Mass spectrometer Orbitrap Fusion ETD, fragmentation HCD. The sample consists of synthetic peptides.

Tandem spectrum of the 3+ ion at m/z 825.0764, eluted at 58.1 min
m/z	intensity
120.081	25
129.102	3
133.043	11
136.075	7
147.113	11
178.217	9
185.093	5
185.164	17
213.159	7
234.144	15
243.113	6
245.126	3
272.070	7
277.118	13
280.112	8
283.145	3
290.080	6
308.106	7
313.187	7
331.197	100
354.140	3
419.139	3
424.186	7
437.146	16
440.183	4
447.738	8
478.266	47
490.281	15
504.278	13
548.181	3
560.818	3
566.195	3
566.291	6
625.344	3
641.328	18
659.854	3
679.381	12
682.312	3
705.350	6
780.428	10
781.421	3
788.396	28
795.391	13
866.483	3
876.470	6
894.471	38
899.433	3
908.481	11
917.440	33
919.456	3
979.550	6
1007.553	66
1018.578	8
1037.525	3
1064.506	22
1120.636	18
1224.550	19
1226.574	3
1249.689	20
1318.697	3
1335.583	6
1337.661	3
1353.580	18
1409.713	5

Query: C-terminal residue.
It is lysine (K).

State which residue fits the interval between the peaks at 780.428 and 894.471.
The step is 114.043; asparagine (N) has residue mass 114.043 and matches it.

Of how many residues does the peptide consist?
It has 20 residues.

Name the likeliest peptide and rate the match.
VISEHLTNLLEC[Carbamidomethyl]FEFYFPSK
How sure: secure

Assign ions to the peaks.
- y3, 331.197
- b9, 1007.553
- y4, 478.266
- b8, 894.471
- y7, 917.440
- y6, 788.396
- Imm-F, 120.081
- y8, 1064.506
- b11, 1249.689
- y9, 1224.550
- y5, 641.328
- b10, 1120.636
- y10, 1353.580
- a2, 185.164
- internal-EC[Carbamidomethyl]F, 437.146
- y2, 234.144
- internal-FE, 277.118
- b9++, 504.278
- b6, 679.381
- Imm-C(cam), 133.043
- y1, 147.113
- b7, 780.428
- internal-C[Carbamidomethyl]F-CO, 280.112
- b8++, 447.738
- y3-H2O, 313.187
- internal-EC[Carbamidomethyl]-H2O, 272.070
- b2, 213.159
- Imm-Y, 136.075
- internal-C[Carbamidomethyl]F, 308.106
- internal-FEF, 424.186
- b5, 566.291
- a9, 979.550
- y10-H2O, 1335.583
- internal-EC[Carbamidomethyl], 290.080
- b8-H2O, 876.470
- b12++, 705.350
- b12, 1409.713
- internal-PS, 185.093
- internal-EFY, 440.183
- internal-EC[Carbamidomethyl]F-H2O, 419.139
- internal-FP, 245.126
- y1-H2O, 129.102
- internal-EC[Carbamidomethyl]FE, 566.195
- b11++, 625.344
- y7-H2O, 899.433
- internal-SEH, 354.140
- b10++, 560.818
- a8, 866.483
- b7 isotope, 781.421

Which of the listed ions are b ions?
b2, b5, b6, b7, b8, b9, b10, b11 and b12.

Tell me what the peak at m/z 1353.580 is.
The peak at m/z 1353.580 comes from y10, that is, the last 10 residues (ECFEFYFPSK), charge 1+.

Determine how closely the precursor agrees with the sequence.
Theory gives m/z 825.0751; the error is then +1.5 ppm.

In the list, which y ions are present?
y1, y2, y3, y4, y5, y6, y7, y8, y9 and y10.